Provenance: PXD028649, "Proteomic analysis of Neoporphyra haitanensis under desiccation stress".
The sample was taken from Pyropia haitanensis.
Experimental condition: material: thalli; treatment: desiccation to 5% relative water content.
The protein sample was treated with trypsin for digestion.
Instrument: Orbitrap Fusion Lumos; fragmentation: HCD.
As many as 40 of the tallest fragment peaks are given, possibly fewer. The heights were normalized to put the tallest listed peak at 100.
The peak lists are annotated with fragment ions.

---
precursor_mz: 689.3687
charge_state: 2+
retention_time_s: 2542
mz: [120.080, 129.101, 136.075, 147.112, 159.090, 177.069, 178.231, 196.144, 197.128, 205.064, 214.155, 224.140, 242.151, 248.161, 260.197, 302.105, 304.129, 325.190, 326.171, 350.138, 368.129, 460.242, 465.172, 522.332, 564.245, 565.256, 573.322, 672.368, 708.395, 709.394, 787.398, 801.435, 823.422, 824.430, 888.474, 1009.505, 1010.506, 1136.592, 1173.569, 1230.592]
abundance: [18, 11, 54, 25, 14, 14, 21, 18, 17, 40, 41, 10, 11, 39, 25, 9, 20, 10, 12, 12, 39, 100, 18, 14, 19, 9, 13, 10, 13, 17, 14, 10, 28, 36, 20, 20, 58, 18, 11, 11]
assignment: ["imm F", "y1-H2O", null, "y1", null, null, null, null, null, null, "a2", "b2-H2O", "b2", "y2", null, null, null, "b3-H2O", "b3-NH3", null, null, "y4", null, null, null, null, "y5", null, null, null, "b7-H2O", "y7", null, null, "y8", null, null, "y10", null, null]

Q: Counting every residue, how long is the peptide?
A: 12 amino acid residues.

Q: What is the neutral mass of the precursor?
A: The neutral mass is 1376.723 Da, from (m/z − 1.00728) × 2.

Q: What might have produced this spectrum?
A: QITFSEVIPDTK
Estimated probability: 99%
Probably mixed in: M[Oxidation]GYWDADYVIK (2+, m/z 688.81): b2 205.064; y2 260.197; b3 368.129; y4 522.332; y6 708.395; y7 823.422; y8 1009.505